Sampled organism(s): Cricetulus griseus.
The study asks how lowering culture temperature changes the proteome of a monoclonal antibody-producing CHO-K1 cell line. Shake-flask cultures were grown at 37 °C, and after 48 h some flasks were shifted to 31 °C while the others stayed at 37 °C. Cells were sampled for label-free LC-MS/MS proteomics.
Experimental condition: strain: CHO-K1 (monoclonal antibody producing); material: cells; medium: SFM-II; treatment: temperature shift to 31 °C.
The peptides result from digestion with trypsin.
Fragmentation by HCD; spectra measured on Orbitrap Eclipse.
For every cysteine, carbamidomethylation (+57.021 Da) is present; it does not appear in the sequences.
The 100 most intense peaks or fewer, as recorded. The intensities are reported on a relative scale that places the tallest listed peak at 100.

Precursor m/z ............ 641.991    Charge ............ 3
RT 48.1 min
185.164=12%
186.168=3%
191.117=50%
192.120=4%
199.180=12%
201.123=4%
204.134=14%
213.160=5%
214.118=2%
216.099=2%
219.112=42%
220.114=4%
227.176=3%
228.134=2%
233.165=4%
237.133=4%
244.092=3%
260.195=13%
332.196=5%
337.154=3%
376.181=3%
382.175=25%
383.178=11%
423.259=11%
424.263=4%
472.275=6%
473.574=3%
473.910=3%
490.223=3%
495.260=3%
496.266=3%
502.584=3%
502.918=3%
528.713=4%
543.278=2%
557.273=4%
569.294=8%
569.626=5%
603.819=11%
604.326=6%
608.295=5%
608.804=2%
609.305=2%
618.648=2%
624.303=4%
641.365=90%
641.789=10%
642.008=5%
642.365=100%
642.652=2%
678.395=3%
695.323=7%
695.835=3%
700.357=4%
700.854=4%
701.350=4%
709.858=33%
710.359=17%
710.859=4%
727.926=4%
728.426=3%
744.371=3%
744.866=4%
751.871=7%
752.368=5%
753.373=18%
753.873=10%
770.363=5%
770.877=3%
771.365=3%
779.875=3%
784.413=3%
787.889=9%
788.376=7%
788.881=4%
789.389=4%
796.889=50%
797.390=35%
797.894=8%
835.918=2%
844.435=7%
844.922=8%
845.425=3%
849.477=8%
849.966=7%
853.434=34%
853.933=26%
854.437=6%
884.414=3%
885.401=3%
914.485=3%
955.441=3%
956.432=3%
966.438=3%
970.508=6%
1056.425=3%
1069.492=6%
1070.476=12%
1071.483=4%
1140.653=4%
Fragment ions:
191.12,a(2)
192.12,a(2) 13C
201.12,internal-LS
204.13,y(2)
214.12,internal-VN
219.11,b(2)
220.11,b(2) 13C
228.13,internal-IN
237.13,internal-HV
332.20,b(3)
376.18,y(4)
490.22,y(5)
569.29,y(16)+++
569.63,y(16)+++ 13C
603.82,y(11)++
604.33,y(11)++ 13C
700.36,y(7)
700.85,y(13)-H2O++
701.35,y(13)-NH3++
709.86,y(13)++
710.36,y(13)++ 13C
710.86,y(13)++ 13C2
744.37,y(14)-H2O++
744.87,y(14)-NH3++
753.37,y(14)++
753.87,y(14)++ 13C
787.89,y(15)-H2O++
788.38,y(15)-NH3++
788.88,y(15)-NH3++ 13C
789.39,y(15)-NH3++ 13C2
796.89,y(15)++
797.39,y(15)++ 13C
797.89,y(15)++ 13C2
844.92,y(16)-NH3++
845.43,y(16)-NH3++ 13C
853.43,y(16)++
853.93,y(16)++ 13C
854.44,y(16)++ 13C2
970.51,y(9)
Sequence: AFLSSPDHVNRPINGN[Deamidated]GK
Probability: 0.98
Formula: C83H130N26O27; Theoretical neutral mass: 1922.9599 Da; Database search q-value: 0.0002